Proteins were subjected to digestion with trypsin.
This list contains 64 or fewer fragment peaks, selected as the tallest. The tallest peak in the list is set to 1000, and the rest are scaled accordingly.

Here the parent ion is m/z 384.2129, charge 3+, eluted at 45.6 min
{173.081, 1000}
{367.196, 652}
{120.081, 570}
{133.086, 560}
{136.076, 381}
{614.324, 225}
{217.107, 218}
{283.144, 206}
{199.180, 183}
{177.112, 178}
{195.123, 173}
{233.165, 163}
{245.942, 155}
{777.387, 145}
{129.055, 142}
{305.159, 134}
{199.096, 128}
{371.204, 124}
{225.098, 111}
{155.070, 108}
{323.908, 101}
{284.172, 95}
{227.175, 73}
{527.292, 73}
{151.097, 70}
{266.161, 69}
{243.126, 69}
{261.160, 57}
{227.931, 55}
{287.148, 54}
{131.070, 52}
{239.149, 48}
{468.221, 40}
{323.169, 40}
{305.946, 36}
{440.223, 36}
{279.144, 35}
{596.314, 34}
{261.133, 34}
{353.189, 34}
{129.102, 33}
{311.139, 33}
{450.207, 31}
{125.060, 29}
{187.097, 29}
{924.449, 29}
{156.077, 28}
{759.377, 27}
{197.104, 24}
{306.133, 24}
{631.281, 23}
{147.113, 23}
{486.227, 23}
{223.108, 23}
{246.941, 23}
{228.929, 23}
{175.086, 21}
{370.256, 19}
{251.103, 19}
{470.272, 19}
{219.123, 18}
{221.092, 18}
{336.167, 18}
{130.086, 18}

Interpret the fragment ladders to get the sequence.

Precursor (3+) at m/z 384.2129: neutral mass 1149.617 Da.

y-ion ladder, read starting at the C-terminus, from H2O plus a proton (19.018):
y1 147.113: +128.095 = K
y2 284.172: +137.059 = H
y3 371.204: +87.032 = S
y4 470.272: +99.068 = V
y5 527.292: +57.020 = G
y6 614.324: +87.032 = S
y7 777.387: +163.063 = Y
y8 924.449: +147.062 = F
The gap from the last y ion to the whole peptide (MH+) is 226.18, which corresponds to maybe L/I + L/I

The steps fix [226.18]FYSGVSHK, where a mass stands for residues that they leave open.

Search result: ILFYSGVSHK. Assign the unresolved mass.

226.18: IL, 226.168 by calculation
The peptide's calculated mass is 1149.618 Da.

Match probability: 0.99
Peaks accounted for: {"120.081": "imm. F", "129.102": "y1-H2O", "130.086": "y1-NH3", "136.076": "imm. Y", "147.113": "y1", "199.180": "a2", "227.175": "b2", "266.161": "y2-H2O", "284.172": "y2", "353.189": "y3-H2O", "371.204": "y3", "470.272": "y4", "527.292": "y5", "596.314": "y6-H2O", "614.324": "y6", "759.377": "y7-H2O", "777.387": "y7", "924.449": "y8"}